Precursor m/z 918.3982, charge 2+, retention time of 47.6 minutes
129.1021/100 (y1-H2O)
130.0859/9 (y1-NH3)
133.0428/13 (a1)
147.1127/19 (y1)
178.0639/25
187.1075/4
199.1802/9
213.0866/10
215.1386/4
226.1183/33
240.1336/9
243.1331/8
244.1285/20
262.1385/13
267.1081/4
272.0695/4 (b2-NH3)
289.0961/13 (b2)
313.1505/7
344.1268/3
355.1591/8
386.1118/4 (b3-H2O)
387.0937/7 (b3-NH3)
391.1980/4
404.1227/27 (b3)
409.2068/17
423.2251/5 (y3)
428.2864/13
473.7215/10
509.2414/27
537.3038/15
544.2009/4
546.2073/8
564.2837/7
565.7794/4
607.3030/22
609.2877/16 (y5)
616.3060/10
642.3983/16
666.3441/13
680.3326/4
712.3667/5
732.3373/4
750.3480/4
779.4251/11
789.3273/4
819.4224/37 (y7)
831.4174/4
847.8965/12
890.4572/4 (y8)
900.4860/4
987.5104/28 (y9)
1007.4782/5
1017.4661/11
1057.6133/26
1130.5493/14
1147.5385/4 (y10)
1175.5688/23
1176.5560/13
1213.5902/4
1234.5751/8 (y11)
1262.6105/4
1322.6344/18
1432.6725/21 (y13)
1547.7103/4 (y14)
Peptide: C(cam)QDPTSC(cam)PAPIGEFEK
Confidence: secure, 99%
Mods: carbamidomethylation on C1 and carbamidomethylation on C7
Bond coverage: 10 of 15
Protein match: SPARC (SPARC, P09486)
Location: 95-110
Observed mass: 1834.782 Da
Residues whose order the peaks leave open: C1-Q2, P4-T5, P10-I11, G12-E13, F14-E15

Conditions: Origin (species): Homo sapiens. Sample details: clinical group: rheumatoid arthritis; material: CD14+ monocytes; treatment: tocilizumab; time: 4 months; method: LC-MS/MS Q Exactive. The fragmentation method was HCD.